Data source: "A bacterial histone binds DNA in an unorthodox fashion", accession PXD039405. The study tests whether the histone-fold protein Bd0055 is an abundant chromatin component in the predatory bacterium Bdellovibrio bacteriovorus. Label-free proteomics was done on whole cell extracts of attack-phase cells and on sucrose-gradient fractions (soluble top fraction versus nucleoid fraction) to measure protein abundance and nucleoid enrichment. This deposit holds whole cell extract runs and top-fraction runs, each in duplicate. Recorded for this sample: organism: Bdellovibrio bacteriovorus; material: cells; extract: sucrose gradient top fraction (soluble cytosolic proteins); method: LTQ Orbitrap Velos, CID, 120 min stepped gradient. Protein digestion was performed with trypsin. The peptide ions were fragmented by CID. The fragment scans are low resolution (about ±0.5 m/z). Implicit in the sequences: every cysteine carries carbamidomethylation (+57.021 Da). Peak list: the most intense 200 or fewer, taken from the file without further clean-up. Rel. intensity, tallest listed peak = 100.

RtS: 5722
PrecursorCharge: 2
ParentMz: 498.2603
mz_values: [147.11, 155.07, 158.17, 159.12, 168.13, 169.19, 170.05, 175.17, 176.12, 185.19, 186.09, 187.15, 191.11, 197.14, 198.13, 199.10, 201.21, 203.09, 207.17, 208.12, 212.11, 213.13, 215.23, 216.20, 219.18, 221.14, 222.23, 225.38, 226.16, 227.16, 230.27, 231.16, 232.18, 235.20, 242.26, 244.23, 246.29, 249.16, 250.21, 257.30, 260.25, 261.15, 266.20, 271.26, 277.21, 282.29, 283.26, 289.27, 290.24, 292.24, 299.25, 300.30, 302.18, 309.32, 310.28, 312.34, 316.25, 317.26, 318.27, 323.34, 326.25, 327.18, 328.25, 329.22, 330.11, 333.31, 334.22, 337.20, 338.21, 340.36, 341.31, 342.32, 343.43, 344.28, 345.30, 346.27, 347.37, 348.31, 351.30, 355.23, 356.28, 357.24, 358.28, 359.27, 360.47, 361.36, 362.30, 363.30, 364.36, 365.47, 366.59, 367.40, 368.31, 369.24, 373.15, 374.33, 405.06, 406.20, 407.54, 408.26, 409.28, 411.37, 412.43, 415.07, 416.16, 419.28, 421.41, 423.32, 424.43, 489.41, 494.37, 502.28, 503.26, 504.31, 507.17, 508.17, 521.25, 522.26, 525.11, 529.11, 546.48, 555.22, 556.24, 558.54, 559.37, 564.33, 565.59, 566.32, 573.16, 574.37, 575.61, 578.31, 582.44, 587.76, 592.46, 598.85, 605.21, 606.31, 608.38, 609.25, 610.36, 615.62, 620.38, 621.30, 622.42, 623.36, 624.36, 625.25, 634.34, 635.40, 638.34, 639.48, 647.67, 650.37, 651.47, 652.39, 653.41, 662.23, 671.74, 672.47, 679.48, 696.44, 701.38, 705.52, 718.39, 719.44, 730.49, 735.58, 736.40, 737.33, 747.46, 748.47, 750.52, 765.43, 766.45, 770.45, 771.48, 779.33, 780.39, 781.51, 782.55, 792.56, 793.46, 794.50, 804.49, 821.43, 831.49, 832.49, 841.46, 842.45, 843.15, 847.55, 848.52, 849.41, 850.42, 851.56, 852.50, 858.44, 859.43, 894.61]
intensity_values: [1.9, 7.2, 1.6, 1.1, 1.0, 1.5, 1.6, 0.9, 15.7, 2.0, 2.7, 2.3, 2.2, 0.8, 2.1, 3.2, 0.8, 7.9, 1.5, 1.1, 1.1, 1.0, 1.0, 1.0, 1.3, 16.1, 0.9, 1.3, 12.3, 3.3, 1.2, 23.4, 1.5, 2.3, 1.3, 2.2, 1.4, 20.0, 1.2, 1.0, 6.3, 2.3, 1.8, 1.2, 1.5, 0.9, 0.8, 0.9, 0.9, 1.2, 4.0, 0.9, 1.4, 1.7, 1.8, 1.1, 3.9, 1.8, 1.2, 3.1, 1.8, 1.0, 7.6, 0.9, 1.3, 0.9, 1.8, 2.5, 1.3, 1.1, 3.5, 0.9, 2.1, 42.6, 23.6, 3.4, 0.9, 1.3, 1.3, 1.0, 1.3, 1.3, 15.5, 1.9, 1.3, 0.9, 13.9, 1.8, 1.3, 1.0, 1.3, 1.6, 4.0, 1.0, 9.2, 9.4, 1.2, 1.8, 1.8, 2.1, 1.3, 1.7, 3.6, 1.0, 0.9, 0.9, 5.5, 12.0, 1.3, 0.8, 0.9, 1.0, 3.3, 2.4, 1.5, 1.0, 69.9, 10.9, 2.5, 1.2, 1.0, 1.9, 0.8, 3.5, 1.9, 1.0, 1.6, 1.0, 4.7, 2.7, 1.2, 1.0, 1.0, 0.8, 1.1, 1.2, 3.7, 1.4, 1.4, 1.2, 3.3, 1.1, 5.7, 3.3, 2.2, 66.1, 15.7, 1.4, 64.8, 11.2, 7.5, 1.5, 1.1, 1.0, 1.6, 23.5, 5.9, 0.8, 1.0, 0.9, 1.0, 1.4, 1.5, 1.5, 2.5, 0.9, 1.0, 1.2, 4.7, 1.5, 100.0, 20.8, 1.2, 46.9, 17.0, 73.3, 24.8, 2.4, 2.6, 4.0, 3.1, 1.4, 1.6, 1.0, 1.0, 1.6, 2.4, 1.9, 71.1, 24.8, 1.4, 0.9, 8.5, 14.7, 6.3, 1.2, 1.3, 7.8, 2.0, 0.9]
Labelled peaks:
| m/z | ion |
|---|---|
| 260.25 | y2 |
| 423.32 | y3 |
| 623.36 | y5 |
| 770.45 | y6 |
| 841.46 | y7 |
| 155.07 | b2 |
| 226.16 | b3 |
| 373.15 | b4 |
| 736.40 | b7 |
| 849.41 | b8 |
| 718.39 | b7-H2O |
| 831.49 | b8-H2O |
| 198.13 | a3 |
| 424.43 | y3 isotope |
| 624.36 | y5 isotope |
| 719.44 | b7-H2O isotope |
| 737.33 | b7 isotope |
| 771.48 | y6 isotope |
| 842.45 | y7 isotope |
| 850.42 | b8 isotope |
Ranking:
* GPAFEAYLK	0.90
Theoretical neutral mass: 994.5124 Da
Error: -6.4 ppm
Matched intensity: 30%
Backbone bonds with an ion: 6 of 8
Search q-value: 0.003
Protein match: GTP pyrophosphokinase (B9G79_11015, A0A1Z3N9D2)
Protein positions: 521-529
Organism: Bdellovibrio bacteriovorus
Precursor neutral mass: 994.506 Da